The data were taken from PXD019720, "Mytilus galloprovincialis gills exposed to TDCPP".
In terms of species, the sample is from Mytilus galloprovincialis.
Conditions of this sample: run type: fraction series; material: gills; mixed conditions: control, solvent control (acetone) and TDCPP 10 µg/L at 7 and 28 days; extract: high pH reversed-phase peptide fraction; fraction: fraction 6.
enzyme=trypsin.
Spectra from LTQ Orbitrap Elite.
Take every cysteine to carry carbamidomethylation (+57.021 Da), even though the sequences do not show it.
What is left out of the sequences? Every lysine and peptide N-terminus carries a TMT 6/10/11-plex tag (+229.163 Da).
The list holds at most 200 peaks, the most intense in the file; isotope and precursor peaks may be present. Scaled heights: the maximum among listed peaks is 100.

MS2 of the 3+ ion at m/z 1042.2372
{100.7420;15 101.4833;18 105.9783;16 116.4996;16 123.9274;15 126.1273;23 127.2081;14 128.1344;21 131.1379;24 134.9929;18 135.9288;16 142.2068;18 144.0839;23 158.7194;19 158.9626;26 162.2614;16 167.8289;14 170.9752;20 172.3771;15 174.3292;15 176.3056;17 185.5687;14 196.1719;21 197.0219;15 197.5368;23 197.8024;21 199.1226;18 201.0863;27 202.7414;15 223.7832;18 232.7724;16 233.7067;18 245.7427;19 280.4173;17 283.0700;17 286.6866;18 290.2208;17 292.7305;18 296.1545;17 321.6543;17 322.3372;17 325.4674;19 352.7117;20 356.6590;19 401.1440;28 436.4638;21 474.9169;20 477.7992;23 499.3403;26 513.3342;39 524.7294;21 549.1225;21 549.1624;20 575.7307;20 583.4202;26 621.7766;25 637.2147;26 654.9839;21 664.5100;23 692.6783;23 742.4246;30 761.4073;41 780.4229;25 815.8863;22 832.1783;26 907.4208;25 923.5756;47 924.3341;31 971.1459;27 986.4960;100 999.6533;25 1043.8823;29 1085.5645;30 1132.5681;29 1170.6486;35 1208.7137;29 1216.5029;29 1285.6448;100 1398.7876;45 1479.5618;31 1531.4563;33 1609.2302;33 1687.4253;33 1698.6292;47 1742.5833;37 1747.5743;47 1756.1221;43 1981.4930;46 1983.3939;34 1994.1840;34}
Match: VGLDQEDVAEVLSLGSLSCPTVIHK (good, 90%)
Protein: Cytokine-like nuclear factor N-PAC (MGAL_10B076947, A0A8B6GPA0) | Taxon: Mytilus galloprovincialis | Observed mass: 3123.690 Da
What each peak is:
126.1273,reporter
128.1344,reporter
131.1379,reporter
499.3403,b3
513.3342,y2
742.4246,b5
923.5756,y6
986.4960,b7
1085.5645,b8
1170.6486,y8
1285.6448,b10